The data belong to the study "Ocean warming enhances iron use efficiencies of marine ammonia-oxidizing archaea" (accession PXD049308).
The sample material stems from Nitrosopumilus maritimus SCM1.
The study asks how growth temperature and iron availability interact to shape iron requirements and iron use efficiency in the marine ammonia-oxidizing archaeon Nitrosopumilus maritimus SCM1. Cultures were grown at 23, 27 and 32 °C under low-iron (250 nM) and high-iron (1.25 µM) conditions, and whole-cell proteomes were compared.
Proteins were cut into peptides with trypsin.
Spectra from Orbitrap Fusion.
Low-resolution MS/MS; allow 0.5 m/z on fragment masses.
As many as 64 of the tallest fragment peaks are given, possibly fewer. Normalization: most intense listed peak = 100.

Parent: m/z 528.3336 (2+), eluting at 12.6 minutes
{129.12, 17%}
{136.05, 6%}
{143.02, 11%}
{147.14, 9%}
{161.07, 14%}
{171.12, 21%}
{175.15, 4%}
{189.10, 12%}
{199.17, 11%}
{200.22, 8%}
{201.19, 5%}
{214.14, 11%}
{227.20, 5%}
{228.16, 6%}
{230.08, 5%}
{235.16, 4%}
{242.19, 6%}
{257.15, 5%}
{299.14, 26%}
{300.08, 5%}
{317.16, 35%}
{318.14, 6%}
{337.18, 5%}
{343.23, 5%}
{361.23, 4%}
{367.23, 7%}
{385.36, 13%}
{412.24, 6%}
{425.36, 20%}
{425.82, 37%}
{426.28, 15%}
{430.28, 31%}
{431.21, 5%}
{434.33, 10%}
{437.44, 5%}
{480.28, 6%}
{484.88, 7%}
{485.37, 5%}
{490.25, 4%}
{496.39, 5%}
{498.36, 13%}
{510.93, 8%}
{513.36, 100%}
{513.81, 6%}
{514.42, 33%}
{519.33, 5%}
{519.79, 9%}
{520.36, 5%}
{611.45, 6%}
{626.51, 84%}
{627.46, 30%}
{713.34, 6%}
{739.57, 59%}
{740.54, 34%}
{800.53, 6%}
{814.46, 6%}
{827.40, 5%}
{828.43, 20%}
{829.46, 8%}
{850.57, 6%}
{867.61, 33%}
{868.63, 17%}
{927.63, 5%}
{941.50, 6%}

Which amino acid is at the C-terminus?
K, that is, lysine.

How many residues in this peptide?
It has 9 residues.

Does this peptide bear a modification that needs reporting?
No, nothing to report.

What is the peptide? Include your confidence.
STQILPLRK
Confidence in the match: very strong

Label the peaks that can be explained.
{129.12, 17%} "y1-H2O"
{136.05, 6%} "?"
{143.02, 11%} "?"
{147.14, 9%} "y1"
{161.07, 14%} "a2"
{171.12, 21%} "b2-H2O"
{175.15, 4%} "?"
{189.10, 12%} "b2"
{199.17, 11%} "?"
{200.22, 8%} "?"
{201.19, 5%} "?"
{214.14, 11%} "?"
{227.20, 5%} "?"
{228.16, 6%} "?"
{230.08, 5%} "?"
{235.16, 4%} "?"
{242.19, 6%} "?"
{257.15, 5%} "?"
{299.14, 26%} "b3-H2O"
{300.08, 5%} "?"
{317.16, 35%} "b3"
{318.14, 6%} "?"
{337.18, 5%} "?"
{343.23, 5%} "?"
{361.23, 4%} "?"
{367.23, 7%} "?"
{385.36, 13%} "?"
{412.24, 6%} "b4-H2O"
{425.36, 20%} "?"
{425.82, 37%} "?"
{426.28, 15%} "?"
{430.28, 31%} "b4"
{431.21, 5%} "b4 isotope"
{434.33, 10%} "y7 2+"
{437.44, 5%} "?"
{480.28, 6%} "?"
{484.88, 7%} "y8 2+"
{485.37, 5%} "?"
{490.25, 4%} "?"
{496.39, 5%} "y4-NH3"
{498.36, 13%} "?"
{510.93, 8%} "?"
{513.36, 100%} "y4"
{513.81, 6%} "?"
{514.42, 33%} "?"
{519.33, 5%} "prec-H2O 2+"
{519.79, 9%} "?"
{520.36, 5%} "?"
{611.45, 6%} "?"
{626.51, 84%} "y5"
{627.46, 30%} "y5 isotope"
{713.34, 6%} "?"
{739.57, 59%} "y6"
{740.54, 34%} "y6 isotope"
{800.53, 6%} "?"
{814.46, 6%} "?"
{827.40, 5%} "?"
{828.43, 20%} "?"
{829.46, 8%} "?"
{850.57, 6%} "y7-NH3"
{867.61, 33%} "y7"
{868.63, 17%} "y7 isotope"
{927.63, 5%} "?"
{941.50, 6%} "?"

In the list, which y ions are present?
y1, y4, y5, y6, y7 and y8.

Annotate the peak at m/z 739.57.
The peak at m/z 739.57 is the ion y6, which here means the last 6 residues (ILPLRK), charge 1+.